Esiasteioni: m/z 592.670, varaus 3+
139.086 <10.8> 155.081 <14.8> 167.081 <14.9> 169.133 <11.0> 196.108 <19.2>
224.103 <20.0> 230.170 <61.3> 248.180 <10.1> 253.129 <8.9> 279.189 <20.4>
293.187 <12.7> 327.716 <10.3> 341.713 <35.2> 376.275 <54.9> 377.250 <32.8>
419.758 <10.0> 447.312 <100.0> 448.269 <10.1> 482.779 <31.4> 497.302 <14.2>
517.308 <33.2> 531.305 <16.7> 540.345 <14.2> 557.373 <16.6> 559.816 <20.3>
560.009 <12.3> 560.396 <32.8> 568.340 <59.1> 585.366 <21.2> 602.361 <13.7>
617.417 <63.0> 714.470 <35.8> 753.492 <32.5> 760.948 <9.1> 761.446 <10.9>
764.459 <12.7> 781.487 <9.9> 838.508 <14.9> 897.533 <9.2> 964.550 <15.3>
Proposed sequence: (+229.16)-RAGAPVGGS(+79.97)PGLAK(+229.16)
Conf.: 99%
Modifications: a TMT 6/10/11-plex tag on the N-terminus, phosphorylation on S9 and a TMT 6/10/11-plex tag on K14; Chemical formula: C69[13C]8H133N20[15N]2O23P; Theoretical neutral mass: 1774.9861 Da; Intensity explained: 75%; Backbone bonds with an ion: 10 of 13; Organism: Homo sapiens; Observed mass: 1774.988 Da
Peak annotations:
139.086 <10.8>[?] 155.081 <14.8>[int. PG] 167.081 <14.9>[?] 169.133 <11.0>[?] 196.108 <19.2>[?]
224.103 <20.0>[?] 230.170 <61.3>[intact tag] 248.180 <10.1>[?] 253.129 <8.9>[?] 279.189 <20.4>[?]
293.187 <12.7>[b4++] 327.716 <10.3>[?] 341.713 <35.2>[b5++] 376.275 <54.9>[y1] 377.250 <32.8>[?]
419.758 <10.0>[b7++] 447.312 <100.0>[y2] 448.269 <10.1>[b8++] 482.779 <31.4>[b9-H3PO4++] 497.302 <14.2>[b3-NH3]
517.308 <33.2>[?] 531.305 <16.7>[b10-H3PO4++] 540.345 <14.2>[?] 557.373 <16.6>[a4] 559.816 <20.3>[b11-H3PO4++]
560.009 <12.3>[p-H3PO4+++] 560.396 <32.8>[y3] 568.340 <59.1>[b4-NH3] 585.366 <21.2>[b4] 602.361 <13.7>[?]
617.417 <63.0>[y4] 714.470 <35.8>[y5] 753.492 <32.5>[a6] 760.948 <9.1>[?] 761.446 <10.9>[?]
764.459 <12.7>[b6-NH3] 781.487 <9.9>[b6] 838.508 <14.9>[b7] 897.533 <9.2>[y8-H3PO4] 964.550 <15.3>[b9-H3PO4]

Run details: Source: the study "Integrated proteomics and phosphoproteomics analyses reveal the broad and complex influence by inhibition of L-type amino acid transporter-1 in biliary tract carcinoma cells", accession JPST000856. Organism(s): Homo sapiens. The sample: strain: KKU-213; material: biliary tract cancer cells; extract: IMAC phosphopeptide enrichment. Protease: trypsin. The instrument used was Q Exactive.